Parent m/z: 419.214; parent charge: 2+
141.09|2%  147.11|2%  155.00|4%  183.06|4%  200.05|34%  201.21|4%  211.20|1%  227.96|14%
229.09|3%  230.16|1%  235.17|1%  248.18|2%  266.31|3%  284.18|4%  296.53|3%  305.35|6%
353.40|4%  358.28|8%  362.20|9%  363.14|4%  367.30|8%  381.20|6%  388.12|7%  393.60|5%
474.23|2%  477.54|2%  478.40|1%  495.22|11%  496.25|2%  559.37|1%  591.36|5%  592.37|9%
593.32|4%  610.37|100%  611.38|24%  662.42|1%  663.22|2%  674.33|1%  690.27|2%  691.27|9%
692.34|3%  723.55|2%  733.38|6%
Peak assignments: 147.11 y1 | 284.18 y2 | 381.20 y3 | 495.22 y4 | 248.18 y4²⁺ | 610.37 y5 | 362.20 y6²⁺ | 227.96 b2 | 691.27 b6 | 200.05 a2 | 496.25 y4+i | 611.38 y5+i | 692.34 b6+i
Candidate: NIDNPHK
Chance of being right: 99%
Formula: C35H56N12O12; Monoisotopic mass: 836.4141 Da; Protein: Glyceraldehyde-3-phosphate dehydrogenase 2 (gapB, O34425); Organism: Bacillus subtilis

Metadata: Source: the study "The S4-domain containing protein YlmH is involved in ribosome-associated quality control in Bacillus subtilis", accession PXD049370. Material from Bacillus subtilis subsp. subtilis str. 168 was analysed. Sample details: strain: 168; material: cells; medium: LB; extract: anti-FLAG affinity pull-down, in-gel tryptic digest. Protein cleavage by trypsin. The data come from Q Exactive Plus. Fragment tolerance: 0.5 m/z.